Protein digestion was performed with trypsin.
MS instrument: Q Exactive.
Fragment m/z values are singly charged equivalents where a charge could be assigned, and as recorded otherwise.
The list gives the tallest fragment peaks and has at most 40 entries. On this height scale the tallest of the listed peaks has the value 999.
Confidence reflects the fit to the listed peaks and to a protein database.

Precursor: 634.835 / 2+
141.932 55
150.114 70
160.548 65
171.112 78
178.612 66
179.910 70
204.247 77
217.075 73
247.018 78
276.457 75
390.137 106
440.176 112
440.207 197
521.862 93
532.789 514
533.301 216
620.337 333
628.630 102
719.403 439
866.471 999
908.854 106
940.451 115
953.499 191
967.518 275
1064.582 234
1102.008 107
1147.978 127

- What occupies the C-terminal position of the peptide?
  The residue is arginine (R).

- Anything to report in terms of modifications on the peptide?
  No, there is none to report.

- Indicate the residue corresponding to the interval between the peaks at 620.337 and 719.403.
  The gap comes to 99.066. The residue that fits is valine (V), residue mass 99.068.

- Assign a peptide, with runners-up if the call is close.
  GFPTFVSSLASR [confident, 99%]

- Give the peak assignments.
  - y5, 533.30
- y6, 620.34
- y7, 719.40
- y8, 866.47
- y9, 967.52
- y10++, 532.79

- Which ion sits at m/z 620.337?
  The signal at m/z 620.337 is annotated y6: the last 6 residues (SSLASR), charge 1+.

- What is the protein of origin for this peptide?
  Probable methyltransferase PMT28 (At1g19430, Q9LN50), residues 388 to 399 (other genes whose proteins hold it: 1).

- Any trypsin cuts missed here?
  No, none.